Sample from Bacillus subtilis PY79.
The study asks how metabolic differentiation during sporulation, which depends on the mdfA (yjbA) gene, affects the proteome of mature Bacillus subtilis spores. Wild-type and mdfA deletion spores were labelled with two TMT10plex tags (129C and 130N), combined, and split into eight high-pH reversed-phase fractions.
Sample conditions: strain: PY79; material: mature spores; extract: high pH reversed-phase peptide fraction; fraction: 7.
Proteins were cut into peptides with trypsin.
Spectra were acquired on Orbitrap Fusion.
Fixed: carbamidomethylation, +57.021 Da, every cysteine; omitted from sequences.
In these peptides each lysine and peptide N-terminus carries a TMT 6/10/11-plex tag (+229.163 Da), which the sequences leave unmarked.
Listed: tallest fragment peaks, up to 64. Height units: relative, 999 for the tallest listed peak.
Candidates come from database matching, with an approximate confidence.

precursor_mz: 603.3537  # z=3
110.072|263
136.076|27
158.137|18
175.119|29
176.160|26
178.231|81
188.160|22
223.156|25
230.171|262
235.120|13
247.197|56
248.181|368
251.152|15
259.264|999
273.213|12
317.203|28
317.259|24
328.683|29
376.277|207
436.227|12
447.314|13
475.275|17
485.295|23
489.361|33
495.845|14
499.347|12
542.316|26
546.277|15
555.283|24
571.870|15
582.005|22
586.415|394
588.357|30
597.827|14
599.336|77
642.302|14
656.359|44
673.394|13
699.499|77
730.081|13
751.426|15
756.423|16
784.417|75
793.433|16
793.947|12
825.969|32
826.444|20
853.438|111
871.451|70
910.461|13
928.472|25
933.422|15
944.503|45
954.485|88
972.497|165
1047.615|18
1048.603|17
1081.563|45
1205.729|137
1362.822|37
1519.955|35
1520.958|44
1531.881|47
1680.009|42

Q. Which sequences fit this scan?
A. SPAGGGQSTHLPLK [secure]

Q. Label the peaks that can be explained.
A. 110.072 is H immonium; 230.171 is tag ion; 317.203 is b1; 376.277 is y1; 485.295 is b3; 489.361 is y2; 542.316 is b4; 546.277 is b10-H2O^2+; 555.283 is b10^2+; 586.415 is y3; 599.336 is b5; 656.359 is b6; 699.499 is y4; 756.423 is a7; 784.417 is b7; 853.438 is b8-H2O; 871.451 is b8; 944.503 is a9; 954.485 is b9-H2O; 972.497 is b9